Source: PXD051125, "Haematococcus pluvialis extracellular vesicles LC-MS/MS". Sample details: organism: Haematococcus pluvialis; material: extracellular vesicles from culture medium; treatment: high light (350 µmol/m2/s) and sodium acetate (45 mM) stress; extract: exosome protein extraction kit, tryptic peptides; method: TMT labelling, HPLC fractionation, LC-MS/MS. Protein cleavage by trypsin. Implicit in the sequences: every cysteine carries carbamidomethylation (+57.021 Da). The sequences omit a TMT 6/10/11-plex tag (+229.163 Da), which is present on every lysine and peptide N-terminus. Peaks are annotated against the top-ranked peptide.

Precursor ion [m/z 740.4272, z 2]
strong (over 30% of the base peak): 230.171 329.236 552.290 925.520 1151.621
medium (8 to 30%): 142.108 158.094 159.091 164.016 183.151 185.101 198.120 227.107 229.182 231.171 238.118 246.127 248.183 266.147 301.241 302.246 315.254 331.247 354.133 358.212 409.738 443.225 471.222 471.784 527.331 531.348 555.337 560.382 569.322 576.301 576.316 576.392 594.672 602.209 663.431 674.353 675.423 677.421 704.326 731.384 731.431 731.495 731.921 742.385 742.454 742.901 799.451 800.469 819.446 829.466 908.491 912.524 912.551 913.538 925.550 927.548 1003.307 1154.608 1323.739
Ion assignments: y1-NH3 at 158.094, cleaved tag at 230.171, a1 at 301.241, b1 at 329.236, internal-PFI at 358.212, internal-PEPF at 471.222, a3 at 527.331, b3 at 555.337, y11^2 at 576.316, precursor-H2O^2 at 731.431, precursor-NH3^2 at 731.921, b5 at 799.451, y9-NH3 at 908.491, b6 at 912.551, y9 at 925.520, y11 at 1151.621
Peptide: VPEPFIPPAGAR - 90%
Formula: C67[13C]4H111N16[15N]O17 | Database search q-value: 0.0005 | Order taken from the database: P2-E3, P4-F5, P7-R12